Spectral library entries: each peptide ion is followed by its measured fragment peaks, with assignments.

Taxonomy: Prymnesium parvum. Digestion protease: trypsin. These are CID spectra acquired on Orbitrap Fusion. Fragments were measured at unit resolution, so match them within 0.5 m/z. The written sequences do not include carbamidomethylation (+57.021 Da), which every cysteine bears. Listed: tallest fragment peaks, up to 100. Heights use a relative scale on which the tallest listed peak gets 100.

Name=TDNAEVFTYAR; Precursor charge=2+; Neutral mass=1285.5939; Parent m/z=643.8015
M/Z	I	Annotation
217.19	13	b2
246.14	15	y2
249.14	6
283.18	21
301.04	7
311.26	7
316.04	9
329.08	7
331.11	20	b3
332.09	7
384.24	5	b4-18
386.05	6
401.96	16
402.28	19	b4
403.22	7	b4 M+1
403.84	8
409.22	30	y3
410.24	21
415.21	9
426.24	7
442.26	5
446.28	5
493.15	11
497.14	7
504.28	5
510.27	34	y4
511.14	36
513.18	15	b5-18
514.12	12
515.23	11
516.10	7
531.17	26	b5
531.71	6
532.21	26
535.74	6	y9(2+)
536.21	10
536.72	10
539.19	7
569.15	7
581.52	5
582.34	8
596.46	12
612.39	7	b6-18
613.08	9
613.43	20
614.24	19
618.29	19
622.18	25
626.26	10
626.85	23
627.34	11
630.27	41	b6
631.23	37
632.24	7
633.17	8
635.24	41	precursor-18(2+)
635.76	66	precursor-17(2+)
636.21	18
638.59	8
657.38	61	y5
657.96	5
658.40	100
659.42	15
667.35	9
749.48	6
750.33	19
756.40	35	y6
757.43	72
758.30	10
759.33	7
760.41	16	b7-17
761.33	9	b7-17 M+1
762.29	6
772.36	13
777.29	6	b7
778.23	11
789.28	9
789.84	5
796.38	5
829.56	8
831.41	6
846.46	54
851.47	8
861.42	14	b8-17
863.53	10
879.54	9
885.48	35	y7
886.34	48
886.72	26
887.46	23
956.56	6	y8
957.50	12
978.48	50
1024.42	11	b9-17
1025.31	7	b9-17 M+1
1042.44	6
1054.63	5
1071.47	19
1072.66	7
1113.58	6
END
Assignment confidence: 99%

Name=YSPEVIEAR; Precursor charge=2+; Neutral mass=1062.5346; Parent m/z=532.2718
M/Z	I	Annotation
158.02	2
175.13	8	y1
178.16	3
187.08	4
190.16	1
201.19	1
210.11	1
215.05	3
223.11	9	a2
227.02	1
240.11	4
242.14	2
245.21	1
246.21	4	y2
247.20	1
251.13	14	b2
252.07	2
257.19	3
258.01	2
283.18	1
287.15	1
305.20	4
313.19	1
314.13	5
330.12	1
358.13	1
359.11	1
375.19	3	y3
386.27	5
387.19	5
398.19	1
403.60	1
404.22	1
405.22	3
406.84	1
407.21	100	y7(2+)
407.74	49
408.28	3
408.74	1
425.17	2
425.82	1
430.89	1
446.68	1
450.78	1
451.23	1
460.26	3
460.69	2
472.18	1
477.18	6	b4
478.07	2	b4 M+1
482.15	1
488.20	15	y4
489.23	5	y4 M+1
490.23	1
492.38	8
493.32	2
496.65	1
497.11	2
500.66	1
514.22	5
514.73	4
515.24	3
515.95	1
520.14	1
522.77	1
523.31	16	precursor-18(2+)
523.81	16
524.43	1
555.24	1
559.40	1
572.30	4
573.23	2
574.16	1
576.32	8	b5
577.23	3	b5 M+1
587.42	7	y5
588.30	2	y5 M+1
677.40	2
677.70	1
678.32	12
679.30	6
689.36	2	b6
690.27	1	b6 M+1
716.34	1
732.23	1
750.34	7
751.34	1
753.51	1
762.46	1
782.53	1
806.50	2
807.42	3
813.55	28	y7
814.52	12	y7 M+1
818.15	2
818.54	2
819.41	2
849.45	3
850.57	1
900.56	1
END
Assignment confidence: 99%

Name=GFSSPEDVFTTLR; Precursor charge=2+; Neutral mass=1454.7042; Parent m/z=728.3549
M/Z	I	Annotation
249.15	12
274.12	6	b3-18
276.16	7
277.14	11
307.19	7
322.20	10
333.13	6
334.18	12
343.14	10
351.29	10
361.11	28	b4-18
378.12	18
387.22	7
389.30	12	y3
423.17	7
432.16	7
435.24	6
448.17	7	a5
453.32	14
481.18	5
487.22	7
490.32	27	y4
496.09	6
507.35	8
515.34	7
522.25	5
524.30	13
539.36	31	y9(2+)
539.81	21
545.22	13
552.30	24
553.23	5
554.15	6
563.30	8
565.40	6
582.72	11
583.28	14	y10(2+)
587.25	5	b6-18
607.48	6
617.32	5
626.26	12	y11(2+)
626.82	15
637.39	49	y5
638.39	14	y5 M+1
642.40	6
646.37	7
661.00	8
667.37	5
675.39	6
684.58	5
692.37	5
693.53	11
694.54	5
701.34	5
702.21	7	b7-18
710.28	42
710.73	25
711.47	25
716.49	8
717.23	8
719.30	47	precursor-18(2+)
719.79	45
720.37	6
736.38	8	y6
779.45	15
788.34	12
801.03	6
801.47	7
819.36	18	b8
820.39	5	b8 M+1
823.95	6
851.48	12	y7
851.87	7
852.42	6
880.47	7
880.92	5
881.28	6
905.44	96
909.61	8
922.39	8
934.43	9
948.51	6	b9-18
954.58	13
955.04	6
965.48	7
966.47	16	b9
967.47	5	b9 M+1
976.54	43
990.06	5
990.49	6
1005.57	5
1077.58	100	y9
1078.59	44	y9 M+1
1079.18	5
1079.58	6
1164.77	12
1180.54	30
1251.62	9	y11
1281.57	8	b12
1282.66	5	b12 M+1
END
Assignment confidence: 98%

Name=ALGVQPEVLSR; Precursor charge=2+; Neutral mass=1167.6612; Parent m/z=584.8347
M/Z	I	Annotation
175.15	5	y1
185.10	6	b2
211.19	2
228.19	2
242.18	13	b3
262.23	6	y2
270.24	2
272.17	3
280.10	2
285.17	7
288.20	13
295.23	2
298.24	3
313.25	29	a4
314.22	3
339.94	2
340.30	4
340.84	2
341.25	34	b4
342.15	4
343.17	5
353.32	2
356.26	5
357.08	2
358.26	2	y3-17
365.23	3
375.32	9	y3
393.21	5
403.24	15
405.66	4
406.15	2
411.22	2
414.68	5
415.19	4
424.29	3
441.25	6
444.29	2
451.22	2	b5-18
452.26	7	b5-17
462.15	2
464.28	4
468.33	5
469.29	54	b5
470.29	9	b5 M+1
474.27	3	y4
476.20	2
485.28	68
486.17	2
492.69	13	y9(2+)
493.23	7
502.34	10
515.29	8
521.38	3
522.32	9
540.16	2
541.42	4
549.35	2
556.19	3
557.62	2
566.38	3	b6
566.83	3
567.36	11
568.20	3
573.12	2
574.22	2
575.80	10	precursor-18(2+)
576.21	20
576.76	5
628.45	4
630.36	15
650.31	4
654.36	5
655.39	2
668.34	2
682.31	4
684.40	2
700.43	100	y6
701.40	33	y6 M+1
741.44	2
749.42	11
759.45	9
767.44	2
770.95	2
784.45	2
785.51	2
794.52	5	b8
795.41	3	b8 M+1
811.37	2
826.63	2
828.51	61	y7
829.15	2
829.54	23
882.43	4
907.35	2
927.56	3	y8
969.55	6
977.44	4
984.59	18	y9
985.58	8	y9 M+1
995.43	3
END
Assignment confidence: 99%

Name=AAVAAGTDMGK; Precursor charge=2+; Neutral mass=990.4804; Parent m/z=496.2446
M/Z	I	Annotation
143.05	4	b2
169.14	2
171.20	2
186.14	1
197.14	14
198.17	1
204.16	9	y2
214.19	3	a3
242.18	36	b3
243.19	2
262.11	1
268.23	2
272.21	14
274.17	1
278.18	2
285.15	15	a4
286.19	3
312.73	3
313.24	37	b4
314.19	7
335.21	6	y3
339.20	4
341.18	1
356.22	16	a5
357.21	4
383.11	1
383.56	3
384.25	82	b5
385.28	16	b5 M+1
387.29	1
415.22	1
416.15	3
416.58	1
425.37	47	y9(2+)
426.17	1
435.01	1
441.25	11	b6
442.27	2	b6 M+1
447.60	1
450.27	11	y4
451.20	2	y4 M+1
458.26	3
460.72	2
461.23	1
464.36	3
472.80	1
474.77	1
478.33	25
479.21	3
487.29	38	precursor-18(2+)
487.77	25
488.36	2
515.24	2
524.23	2
525.38	1
535.04	2
542.30	6	b7
543.31	1	b7 M+1
551.24	9	y5
552.23	3	y5 M+1
559.31	1
577.33	1
590.30	3	y6-18
591.32	1
607.83	2
608.27	100	y6
609.24	34	y6 M+1
609.83	1
657.29	2	b8
658.49	1
661.19	2
679.29	52	y7
680.25	20	y7 M+1
718.36	1
721.33	8
732.35	1
733.38	1
750.33	56	y8
751.31	20	y8 M+1
788.38	8	b9
789.38	3	b9 M+1
845.36	2	b10
846.40	2
849.45	14	y9
850.25	3
850.57	3
END
Assignment confidence: 99%